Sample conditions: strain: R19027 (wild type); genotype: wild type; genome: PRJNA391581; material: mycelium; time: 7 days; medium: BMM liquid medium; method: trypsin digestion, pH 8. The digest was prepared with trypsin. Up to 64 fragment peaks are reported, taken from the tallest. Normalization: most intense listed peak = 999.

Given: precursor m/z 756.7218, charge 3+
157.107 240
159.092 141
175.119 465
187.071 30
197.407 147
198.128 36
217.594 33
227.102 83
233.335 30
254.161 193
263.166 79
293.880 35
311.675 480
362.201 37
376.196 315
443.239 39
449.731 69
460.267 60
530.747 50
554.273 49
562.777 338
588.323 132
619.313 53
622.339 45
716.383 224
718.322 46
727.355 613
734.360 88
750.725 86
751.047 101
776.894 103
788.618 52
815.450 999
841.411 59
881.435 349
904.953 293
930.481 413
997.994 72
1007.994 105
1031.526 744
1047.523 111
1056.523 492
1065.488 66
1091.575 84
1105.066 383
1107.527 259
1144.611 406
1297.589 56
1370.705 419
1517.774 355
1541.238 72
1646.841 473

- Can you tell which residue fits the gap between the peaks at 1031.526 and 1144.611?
  The spacing comes out at 113.085. That corresponds to leucine or isoleucine (L/I), residue mass 113.084.

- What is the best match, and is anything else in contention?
  RPPRDEFPEITDVQQWVR (99%)

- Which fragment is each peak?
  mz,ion
175.119,y(1)
460.267,y(3)
588.323,y(4)
716.383,y(5)
815.450,y(6)
930.481,y(7)
1031.526,y(8)
1144.611,y(9)
1370.705,y(11)
1517.774,y(12)
881.435,y(14)++
1007.994,y(16)++
1056.523,y(17)++
254.161,b(2)
622.339,b(5)
311.675,b(5)++
376.196,b(6)++
449.731,b(7)++
562.777,b(9)++
619.313,b(10)++
727.355,b(12)++
776.894,b(13)++
904.953,b(15)++
997.994,b(16)++
1047.523,b(17)++
157.107,y(1)-H2O
443.239,y(3)-NH3
734.360,b(6)-NH3
1107.527,b(9)-NH3
750.725,parent-H2O+++
751.047,parent-NH3+++
227.102,internal PE
159.092,Imm-W